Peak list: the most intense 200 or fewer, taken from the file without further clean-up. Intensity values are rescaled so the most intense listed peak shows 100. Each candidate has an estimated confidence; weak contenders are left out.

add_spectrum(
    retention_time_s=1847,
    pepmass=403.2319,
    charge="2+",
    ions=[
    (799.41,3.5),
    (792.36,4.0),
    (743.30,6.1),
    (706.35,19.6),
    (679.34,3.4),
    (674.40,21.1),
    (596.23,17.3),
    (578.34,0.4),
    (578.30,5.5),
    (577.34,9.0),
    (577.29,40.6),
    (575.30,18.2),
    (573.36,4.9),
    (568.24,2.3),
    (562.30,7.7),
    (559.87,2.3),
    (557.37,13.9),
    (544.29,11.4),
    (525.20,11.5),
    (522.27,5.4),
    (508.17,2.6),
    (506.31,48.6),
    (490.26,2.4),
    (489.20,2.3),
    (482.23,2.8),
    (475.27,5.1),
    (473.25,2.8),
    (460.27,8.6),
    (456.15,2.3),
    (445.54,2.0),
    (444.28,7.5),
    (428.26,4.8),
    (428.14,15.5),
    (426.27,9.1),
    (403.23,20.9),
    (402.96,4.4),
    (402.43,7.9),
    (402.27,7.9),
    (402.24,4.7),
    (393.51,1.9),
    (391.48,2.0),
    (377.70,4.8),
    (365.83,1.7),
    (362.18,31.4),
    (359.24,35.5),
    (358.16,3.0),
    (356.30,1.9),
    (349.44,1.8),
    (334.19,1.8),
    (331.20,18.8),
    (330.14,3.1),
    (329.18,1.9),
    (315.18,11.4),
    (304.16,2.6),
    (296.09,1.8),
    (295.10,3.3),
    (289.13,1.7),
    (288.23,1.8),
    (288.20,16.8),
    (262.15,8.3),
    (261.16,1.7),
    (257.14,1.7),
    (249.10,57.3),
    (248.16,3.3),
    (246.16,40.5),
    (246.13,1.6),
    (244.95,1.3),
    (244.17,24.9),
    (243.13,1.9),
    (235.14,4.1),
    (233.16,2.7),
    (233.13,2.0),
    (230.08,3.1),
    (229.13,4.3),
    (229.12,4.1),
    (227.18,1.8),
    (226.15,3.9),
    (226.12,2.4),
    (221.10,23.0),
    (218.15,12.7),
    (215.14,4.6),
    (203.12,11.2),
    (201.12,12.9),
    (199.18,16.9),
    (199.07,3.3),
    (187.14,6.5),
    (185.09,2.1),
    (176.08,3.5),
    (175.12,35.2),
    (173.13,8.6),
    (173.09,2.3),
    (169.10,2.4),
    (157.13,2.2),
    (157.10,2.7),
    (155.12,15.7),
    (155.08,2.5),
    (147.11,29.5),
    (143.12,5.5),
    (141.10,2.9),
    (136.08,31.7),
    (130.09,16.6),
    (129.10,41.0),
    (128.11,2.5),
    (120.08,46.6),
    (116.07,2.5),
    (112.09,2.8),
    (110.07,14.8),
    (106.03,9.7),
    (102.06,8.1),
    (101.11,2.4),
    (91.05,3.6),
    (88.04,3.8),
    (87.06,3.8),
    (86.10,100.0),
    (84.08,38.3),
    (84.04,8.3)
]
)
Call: [Gln->pyro-Glu]-QHILSPK
Reliability: near certain
Mods: cyclisation to pyroglutamate on the N-terminus
Elemental formula: C37H60N10O10
Calculated monoisotopic mass: 804.4494 Da
Precursor mass error: -0.2 ppm
Cleavages seen: 5 of 6
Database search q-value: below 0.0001
Neutral mass: 804.449 Da
Order not fixed by the main ion series: Q1-H2
Annotated peaks:
- 84.04: a1
- 84.08: imm K-NH3
- 86.10: imm L/I
- 101.11: imm K
- 110.07: imm H
- 129.10: y1-H2O
- 130.09: y1-NH3
- 147.11: y1
- 221.10: a2
- 226.15: y2-H2O
- 229.13: b4-H2O 2+
- 244.17: y2
- 249.10: b2
- 331.20: y3
- 334.19: a3
- 362.18: b3
- 403.23: precursor 2+
- 426.27: y4-H2O
- 444.28: y4
- 475.27: b4
- 544.29: b5-H2O
- 557.37: y5
- 562.30: b5

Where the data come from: Organism of origin: Schistosoma mansoni. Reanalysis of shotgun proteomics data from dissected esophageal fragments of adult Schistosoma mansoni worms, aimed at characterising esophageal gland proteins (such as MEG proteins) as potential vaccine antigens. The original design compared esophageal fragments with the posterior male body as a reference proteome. Conditions of this sample: material: esophageal fragment of adult worm; time: adult, 45 days after mouse infection. The proteins underwent trypsin digestion. MS instrument: Q Exactive HF.